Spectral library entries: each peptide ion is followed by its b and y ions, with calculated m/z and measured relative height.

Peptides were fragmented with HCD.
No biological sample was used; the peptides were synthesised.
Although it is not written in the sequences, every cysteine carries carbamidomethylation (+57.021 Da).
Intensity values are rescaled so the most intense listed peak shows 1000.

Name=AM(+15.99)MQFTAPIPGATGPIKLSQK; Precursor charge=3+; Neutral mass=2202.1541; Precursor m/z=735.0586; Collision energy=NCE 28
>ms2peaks
147.113[51] (y1)
219.080[36] (b2)
275.171[14] (y2)
350.120[18] (b3)
362.203[30] (y3)
407.263[27] (y7^2)
435.774[26] (y8^2)
475.287[14] (y4)
478.179[78] (b4)
486.298[23] (y9^2)
550.327[16] (y11^2)
598.854[1000] (y12^2)
603.382[19] (y5)
625.247[87] (b5)
703.922[409] (y14^2)
726.295[52] (b6)
739.440[316] (y15^2)
789.964[268] (y16^2)
797.332[147] (b7)
863.499[265] (y17^2)
870.541[68] (y8)
894.385[23] (b8)
971.588[66] (y9)
1007.469[97] (b9)
1099.647[37] (y11)
1196.700[300] (y12)
1406.837[36] (y14)

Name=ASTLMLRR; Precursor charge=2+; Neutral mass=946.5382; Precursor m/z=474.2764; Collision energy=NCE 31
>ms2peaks
159.076[184] (b2)
175.119[1000] (y1)
260.124[92] (b3)
288.176[35] (y4^2)
331.220[56] (y2)
344.718[156] (y5^2)
373.208[88] (b4)
395.242[415] (y6^2)
438.758[372] (y7^2)
444.304[107] (y3)
504.249[43] (b5)
575.345[218] (y4)
688.429[106] (y5)
773.434[404] (b7)
789.476[67] (y6)
876.508[25] (y7)

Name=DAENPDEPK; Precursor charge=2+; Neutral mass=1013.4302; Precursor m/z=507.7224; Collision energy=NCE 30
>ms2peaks
147.113[301] (y1)
187.071[682] (b2)
244.166[596] (y2)
488.235[170] (y4)
585.288[1000] (y5)
699.331[495] (y6)
828.373[274] (y7)

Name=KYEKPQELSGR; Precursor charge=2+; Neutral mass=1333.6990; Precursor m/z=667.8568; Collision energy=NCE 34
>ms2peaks
175.119[28] (y1)
232.140[16] (y2)
292.166[65] (b2)
319.172[26] (y3)
393.709[44] (y7^2)
421.208[155] (b3)
432.257[65] (y4)
457.756[86] (y8^2)
522.278[46] (y9^2)
549.303[178] (b4)
561.299[33] (y5)
603.809[147] (y10^2)
689.358[39] (y6)
786.410[1000] (y7)
903.457[12] (b7)
914.505[158] (y8)
1043.548[199] (y9)
1206.611[89] (y10)

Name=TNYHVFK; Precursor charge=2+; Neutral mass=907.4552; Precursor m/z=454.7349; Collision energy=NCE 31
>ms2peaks
147.113[885] (y1)
216.098[899] (b2)
265.658[60] (y4^2)
294.181[599] (y2)
347.190[164] (y5^2)
379.161[93] (b3)
393.250[548] (y3)
404.211[360] (y6^2)
516.220[429] (b4)
530.309[678] (y4)
615.289[371] (b5)
693.372[1000] (y5)
762.357[129] (b6)
807.415[430] (y6)

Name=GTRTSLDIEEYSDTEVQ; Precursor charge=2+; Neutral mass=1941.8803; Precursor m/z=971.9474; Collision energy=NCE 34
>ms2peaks
147.076[972] (y1)
246.145[548] (y2)
315.178[64] (b3)
551.772[134] (b10^2)
616.341[109] (b6)
731.368[931] (b7)
844.452[354] (b8)
973.495[556] (b9)
1102.537[1000] (b10)
1265.601[406] (b11)
1352.633[152] (b12)
1467.660[450] (b13)
1568.708[77] (b14)
1697.750[352] (b15)

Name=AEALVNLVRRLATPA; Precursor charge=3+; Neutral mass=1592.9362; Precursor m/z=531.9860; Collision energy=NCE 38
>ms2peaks
187.108[187] (y2)
201.087[284] (b2)
272.124[69] (b3)
288.155[22] (y3)
385.208[6] (b4)
442.277[6] (y8^2)
498.819[18] (y9^2)
555.841[78] (y10^2)
605.375[263] (y11^2)
628.378[12] (y6)
661.917[346] (y12^2)
697.436[1000] (y13^2)
704.425[18] (b13^2)
752.952[66] (b14^2)
761.957[141] (y14^2)

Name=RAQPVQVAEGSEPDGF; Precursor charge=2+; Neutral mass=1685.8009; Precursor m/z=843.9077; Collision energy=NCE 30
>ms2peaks
166.086[39] (y1)
223.108[41] (y2)
228.146[18] (b2)
338.135[68] (y3)
356.204[144] (b3)
425.748[42] (b8^2)
435.187[1000] (y4)
453.257[6] (b4)
490.270[24] (b9^2)
518.780[19] (b10^2)
552.325[88] (b5)
562.296[9] (b11^2)
564.230[27] (y5)
651.262[4] (y6)
680.384[111] (b6)
708.284[17] (y7)
761.368[3] (b15^2)
779.452[160] (b7)
837.326[25] (y8)
850.489[132] (b8)
908.363[22] (y9)
979.532[145] (b9)
1007.432[7] (y10)
1036.553[49] (b10)
1123.585[75] (b11)
1135.490[4] (y11)
1252.628[633] (b12)
1331.611[4] (y13)
1464.708[7] (b14)
1521.729[4] (b15)

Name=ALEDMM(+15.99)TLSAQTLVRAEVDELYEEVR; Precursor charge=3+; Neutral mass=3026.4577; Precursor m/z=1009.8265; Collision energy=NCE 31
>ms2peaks
175.119[97] (y1)
185.128[376] (b2)
274.187[123] (y2)
314.171[61] (b3)
403.230[44] (y3)
429.198[182] (b4)
560.238[74] (b5)
695.336[47] (y5)
707.274[46] (b6)
754.373[132] (y12^2)
803.907[71] (y13^2)
860.449[75] (y14^2)
910.973[108] (y15^2)
937.463[158] (y7)
975.002[178] (y16^2)
1010.521[463] (y17^2)
1046.008[26] (b19^2)
1052.490[65] (y8)
1054.037[1000] (y18^2)
1110.579[438] (y19^2)
1151.558[56] (y9)
1161.103[667] (y20^2)
1234.620[282] (y21^2)
1280.600[28] (y10)
1300.141[107] (y22^2)
1351.638[31] (y11)
1357.654[150] (y23^2)
1422.176[98] (y24^2)

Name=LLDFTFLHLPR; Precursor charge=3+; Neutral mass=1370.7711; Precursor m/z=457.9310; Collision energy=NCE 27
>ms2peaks
175.119[27] (y1)
227.175[142] (b2)
261.661[48] (y4^2)
272.172[179] (y2)
318.203[48] (y5^2)
342.202[33] (b3)
385.256[158] (y3)
391.737[89] (y6^2)
442.261[214] (y7^2)
515.795[284] (y8^2)
522.315[318] (y4)
573.309[1000] (y9^2)
629.851[398] (y10^2)
635.399[198] (y5)
737.387[9] (b6)
782.467[168] (y6)
883.515[135] (y7)
987.530[17] (b8)
1030.583[21] (y8)
1145.610[4] (y9)

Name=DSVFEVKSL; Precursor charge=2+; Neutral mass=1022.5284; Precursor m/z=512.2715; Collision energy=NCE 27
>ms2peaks
132.102[160] (y1)
203.066[259] (b2)
219.134[166] (y2)
302.135[190] (b3)
347.229[297] (y3)
361.708[117] (y6^2)
403.208[25] (b7^2)
411.242[139] (y7^2)
446.297[282] (y4)
446.724[15] (b8^2)
449.203[55] (b4)
454.758[10] (y8^2)
575.340[421] (y5)
578.246[63] (b5)
677.314[66] (b6)
722.408[1000] (y6)
805.409[19] (b7)
821.477[132] (y7)
892.441[64] (b8)
908.509[23] (y8)

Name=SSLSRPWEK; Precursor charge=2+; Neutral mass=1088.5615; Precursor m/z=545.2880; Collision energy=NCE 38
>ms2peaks
147.113[632] (y1)
175.071[306] (b2)
276.155[131] (y2)
288.155[24] (b3)
314.674[23] (b6^2)
401.714[43] (y6^2)
458.256[144] (y7^2)
462.235[61] (y3)
501.772[193] (y8^2)
531.289[306] (b5)
559.287[253] (y4)
715.389[118] (y5)
802.421[1000] (y6)
814.421[259] (b7)
915.505[997] (y7)
943.463[311] (b8)
1002.537[149] (y8)

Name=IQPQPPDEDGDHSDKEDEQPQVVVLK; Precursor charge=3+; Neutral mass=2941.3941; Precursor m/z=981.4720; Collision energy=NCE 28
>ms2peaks
147.113[22] (y1)
242.150[378] (b2)
260.197[32] (y2)
339.203[19] (b3)
359.265[32] (y3)
458.334[54] (y4)
467.261[31] (b4)
557.402[10] (y5)
706.393[11] (y12^2)
763.907[8] (y13^2)
782.513[108] (y7)
807.423[24] (y14^2)
875.952[56] (y15^2)
910.572[20] (y8)
961.976[34] (y17^2)
1039.615[40] (y9)
1084.011[37] (y19^2)
1141.525[29] (y20^2)
1154.642[21] (y10)
1190.051[76] (y21^2)
1238.577[1000] (y22^2)
1283.684[19] (y11)
1351.133[396] (y24^2)
1411.779[23] (y12)
1750.897[20] (y15)